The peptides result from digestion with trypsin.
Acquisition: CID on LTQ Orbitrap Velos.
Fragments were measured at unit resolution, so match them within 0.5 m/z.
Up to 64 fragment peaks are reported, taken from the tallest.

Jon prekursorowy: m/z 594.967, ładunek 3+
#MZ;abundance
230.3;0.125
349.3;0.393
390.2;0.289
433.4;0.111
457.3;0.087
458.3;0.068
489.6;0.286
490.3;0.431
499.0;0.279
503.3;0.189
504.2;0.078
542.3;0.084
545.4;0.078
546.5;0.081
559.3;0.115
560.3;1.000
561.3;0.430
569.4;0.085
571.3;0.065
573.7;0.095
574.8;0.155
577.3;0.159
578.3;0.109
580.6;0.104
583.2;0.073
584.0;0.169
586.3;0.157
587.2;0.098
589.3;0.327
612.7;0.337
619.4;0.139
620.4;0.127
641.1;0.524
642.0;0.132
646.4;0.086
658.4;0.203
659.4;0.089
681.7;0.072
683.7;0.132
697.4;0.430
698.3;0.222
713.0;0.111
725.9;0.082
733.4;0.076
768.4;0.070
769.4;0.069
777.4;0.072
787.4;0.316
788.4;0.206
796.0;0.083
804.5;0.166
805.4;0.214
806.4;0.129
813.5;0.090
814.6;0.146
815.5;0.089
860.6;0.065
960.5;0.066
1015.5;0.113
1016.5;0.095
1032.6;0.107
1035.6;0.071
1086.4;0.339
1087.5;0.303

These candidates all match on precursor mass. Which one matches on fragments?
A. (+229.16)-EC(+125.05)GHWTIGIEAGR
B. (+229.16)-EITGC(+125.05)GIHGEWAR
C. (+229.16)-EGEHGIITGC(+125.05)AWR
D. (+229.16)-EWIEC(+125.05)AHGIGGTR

Option D. b and y ions matched to peaks: 5 for A, 7 for B, 4 for C and 18 for D.

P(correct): 0.99
Fragment annotation: 390.2: y4, 503.3: y5, 560.3: y6, 349.3: y7^2+, 768.4: y8, 499.0: y9^2+, 713.0: y12^2+, 545.4: b2, 658.4: b3, 787.4: b4, 1015.5: b5, 1086.4: b6, 612.7: b7^2+, 641.1: b8^2+, 725.9: b10^2+, 542.3: y6-H2O, 796.0: b12-H2O^2+, 697.4: b9^2+ or y7, 589.3: precursor-H2O^3+, 504.2: y5 iso1, 561.3: y6 iso1, 659.4: b3 iso1, 788.4: b4 iso1